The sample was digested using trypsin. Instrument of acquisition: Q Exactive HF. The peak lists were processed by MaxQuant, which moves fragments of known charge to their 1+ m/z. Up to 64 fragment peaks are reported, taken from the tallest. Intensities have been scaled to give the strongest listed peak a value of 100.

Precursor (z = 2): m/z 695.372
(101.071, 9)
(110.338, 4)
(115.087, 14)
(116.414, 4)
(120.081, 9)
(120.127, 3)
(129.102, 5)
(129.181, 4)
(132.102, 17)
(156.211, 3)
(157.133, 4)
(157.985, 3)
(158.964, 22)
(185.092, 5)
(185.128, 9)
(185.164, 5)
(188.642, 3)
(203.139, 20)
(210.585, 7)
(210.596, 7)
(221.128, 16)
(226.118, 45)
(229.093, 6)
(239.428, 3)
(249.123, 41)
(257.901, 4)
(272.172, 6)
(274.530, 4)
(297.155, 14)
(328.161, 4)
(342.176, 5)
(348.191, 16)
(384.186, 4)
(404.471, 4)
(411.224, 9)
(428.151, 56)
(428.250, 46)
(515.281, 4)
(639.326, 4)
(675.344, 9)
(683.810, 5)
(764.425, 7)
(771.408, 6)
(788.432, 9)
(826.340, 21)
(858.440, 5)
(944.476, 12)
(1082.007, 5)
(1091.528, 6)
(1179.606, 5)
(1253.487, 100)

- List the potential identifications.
  * TFVVNNISSPQAL (0.99)

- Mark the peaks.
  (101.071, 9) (Imm-Q)
(110.338, 4) (n/a)
(115.087, 14) (n/a)
(116.414, 4) (n/a)
(120.081, 9) (Imm-F)
(120.127, 3) (n/a)
(129.102, 5) (n/a)
(129.181, 4) (n/a)
(132.102, 17) (y1)
(156.211, 3) (n/a)
(157.133, 4) (n/a)
(157.985, 3) (n/a)
(158.964, 22) (n/a)
(185.092, 5) (n/a)
(185.128, 9) (y2-H2O)
(185.164, 5) (n/a)
(188.642, 3) (n/a)
(203.139, 20) (y2)
(210.585, 7) (n/a)
(210.596, 7) (n/a)
(221.128, 16) (a2)
(226.118, 45) (n/a)
(229.093, 6) (n/a)
(239.428, 3) (n/a)
(249.123, 41) (b2)
(257.901, 4) (n/a)
(272.172, 6) (n/a)
(274.530, 4) (n/a)
(297.155, 14) (int(PQA))
(328.161, 4) (int(VNN))
(342.176, 5) (int(NNI))
(348.191, 16) (b3)
(384.186, 4) (int(SPQA))
(404.471, 4) (n/a)
(411.224, 9) (y4-NH3)
(428.151, 56) (n/a)
(428.250, 46) (y4)
(515.281, 4) (y5)
(639.326, 4) (n/a)
(675.344, 9) (b6)
(683.810, 5) (n/a)
(764.425, 7) (n/a)
(771.408, 6) (b7-NH3)
(788.432, 9) (b7)
(826.340, 21) (n/a)
(858.440, 5) (b8-NH3)
(944.476, 12) (b9-H2O)
(1082.007, 5) (n/a)
(1091.528, 6) (n/a)
(1179.606, 5) (n/a)
(1253.487, 100) (n/a)

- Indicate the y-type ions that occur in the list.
  y1, y2, y4 and y5.

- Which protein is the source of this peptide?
  Uncharacterized protein (NVIE_016740, A0A060HS03), residues 1179 to 1191.

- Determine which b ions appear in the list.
  b2, b3, b6 and b7.

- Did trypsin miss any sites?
  No missed cleavages.